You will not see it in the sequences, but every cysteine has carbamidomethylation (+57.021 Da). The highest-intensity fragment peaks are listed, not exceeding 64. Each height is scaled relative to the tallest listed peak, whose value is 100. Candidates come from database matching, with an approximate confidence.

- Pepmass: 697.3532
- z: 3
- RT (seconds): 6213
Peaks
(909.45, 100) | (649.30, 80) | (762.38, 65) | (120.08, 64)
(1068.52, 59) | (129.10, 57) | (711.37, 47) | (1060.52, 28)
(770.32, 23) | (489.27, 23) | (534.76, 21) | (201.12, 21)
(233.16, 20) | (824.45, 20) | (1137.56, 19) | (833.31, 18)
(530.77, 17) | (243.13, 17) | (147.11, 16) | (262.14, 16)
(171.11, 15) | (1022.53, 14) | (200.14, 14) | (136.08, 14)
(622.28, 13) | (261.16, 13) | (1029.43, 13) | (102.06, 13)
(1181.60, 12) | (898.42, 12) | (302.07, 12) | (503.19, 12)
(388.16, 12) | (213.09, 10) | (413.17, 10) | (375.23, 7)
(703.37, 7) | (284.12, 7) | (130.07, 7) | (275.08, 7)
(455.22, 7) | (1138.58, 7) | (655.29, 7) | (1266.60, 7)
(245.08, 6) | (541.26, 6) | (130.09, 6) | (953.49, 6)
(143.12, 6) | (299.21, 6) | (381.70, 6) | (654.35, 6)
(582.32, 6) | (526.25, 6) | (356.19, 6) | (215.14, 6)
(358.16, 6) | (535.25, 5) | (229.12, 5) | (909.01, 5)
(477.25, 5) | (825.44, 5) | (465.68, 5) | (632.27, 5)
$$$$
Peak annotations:
| m/z | ion |
|---|---|
| 102.06 | immonium E |
| 120.08 | immonium F |
| 129.10 | y1-H2O |
| 130.09 | y1-NH3 |
| 143.12 | a2 |
| 147.11 | y1 |
| 171.11 | b2 |
| 200.14 | internal-AK |
| 201.12 | internal-DI-CO |
| 215.14 | internal-EI-CO |
| 229.12 | internal-DI |
| 233.16 | internal-IF-CO |
| 243.13 | internal-EI |
| 245.08 | internal-DE |
| 261.16 | internal-IF |
| 262.14 | y2 |
| 275.08 | internal-CN |
| 284.12 | internal-PAD |
| 299.21 | b3 |
| 356.19 | b7++ |
| 358.16 | internal-DEI |
| 375.23 | y3 |
| 381.70 | y6++ |
| 388.16 | internal-ICN |
| 413.17 | internal-PADE |
| 455.22 | y7++ |
| 477.25 | b9++ |
| 489.27 | y4 |
| 503.19 | internal-CNLD |
| 526.25 | b10-NH3++ |
| 534.76 | b10++ |
| 582.32 | b6 |
| 632.27 | y5-NH3 |
| 649.30 | y5 |
| 655.29 | internal-PADEIE |
| 711.37 | b7 |
| 762.38 | y6 |
| 824.45 | b8 |
| 909.45 | y7 |
| 953.49 | b9 |
| 1022.53 | y8 |
| 1068.52 | b10 |
| 1137.56 | y9 |
| 1181.60 | b11 |
| 1266.60 | y10 |
Peptide call: VAKPADEIEDIFICNLDK
Estimated confidence: 99%
Next best: none found
Chemical formula: C92H148N22O31S
Calculated mass: 2089.0402 Da
Precursor mass error: -1.1 ppm
Explained intensity: 80%
Bond coverage: 14 of 17
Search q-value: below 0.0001
Observed mass: 2089.038 Da

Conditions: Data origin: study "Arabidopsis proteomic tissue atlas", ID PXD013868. Organism: Arabidopsis thaliana. Conditions of this sample: strain: Columbia-0; genotype: wild type. Digested with trypsin. These are HCD spectra acquired on Q Exactive HF.